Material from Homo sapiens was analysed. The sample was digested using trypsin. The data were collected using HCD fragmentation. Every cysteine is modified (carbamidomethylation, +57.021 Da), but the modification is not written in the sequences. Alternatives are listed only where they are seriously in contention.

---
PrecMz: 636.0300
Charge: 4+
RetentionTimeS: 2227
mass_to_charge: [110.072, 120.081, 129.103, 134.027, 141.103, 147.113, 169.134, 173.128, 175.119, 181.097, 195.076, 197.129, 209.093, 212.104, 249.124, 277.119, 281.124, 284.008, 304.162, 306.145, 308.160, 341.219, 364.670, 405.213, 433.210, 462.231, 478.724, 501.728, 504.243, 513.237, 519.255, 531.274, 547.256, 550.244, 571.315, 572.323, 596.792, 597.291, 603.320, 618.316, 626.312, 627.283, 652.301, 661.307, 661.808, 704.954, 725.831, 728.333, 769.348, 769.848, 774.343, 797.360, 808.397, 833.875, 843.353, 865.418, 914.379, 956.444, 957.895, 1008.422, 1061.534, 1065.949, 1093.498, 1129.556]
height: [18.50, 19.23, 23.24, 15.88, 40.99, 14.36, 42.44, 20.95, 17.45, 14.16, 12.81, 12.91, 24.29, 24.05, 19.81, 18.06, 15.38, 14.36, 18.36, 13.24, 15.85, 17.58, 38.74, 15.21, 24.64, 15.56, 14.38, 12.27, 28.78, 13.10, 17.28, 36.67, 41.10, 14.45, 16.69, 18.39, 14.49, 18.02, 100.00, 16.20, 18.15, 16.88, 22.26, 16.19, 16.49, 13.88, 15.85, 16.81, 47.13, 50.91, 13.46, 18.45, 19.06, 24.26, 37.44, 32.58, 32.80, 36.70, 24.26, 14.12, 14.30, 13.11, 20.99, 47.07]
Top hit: NPSLNTSCESEEVHIDSHAEER picked at isotope +1 (85%); alternatively NPSLN(+0.98)TSCESEEVHIDSHAEER (5%)
The extra dalton could be deamidation or an isotope peak.
Elemental formula: C101H158N32O43S; Bond coverage: 14 of 21; Species: Homo sapiens; Neutral mass: 2540.091 Da (M+1 peak)
Peak identities, taking the likeliest candidate:
110.07 immonium H
175.12 y1
195.08 b2-17
212.10 b2
281.12 b3-18
304.16 y2
364.67 y6(2+)
433.21 y3
478.72 y8(2+)
504.24 y4
513.24 y13(3+)
547.26 y9(2+)
596.79 y10(2+)
597.29 y10(2+) iso1
652.30 y11-18(2+)
661.31 y11(2+)
661.81 y11(2+) iso1
725.83 y12(2+)
728.33 y6
769.35 y13(2+)
769.85 y13(2+) iso1
833.88 y14(2+)
843.35 y7
956.44 y8
1093.50 y9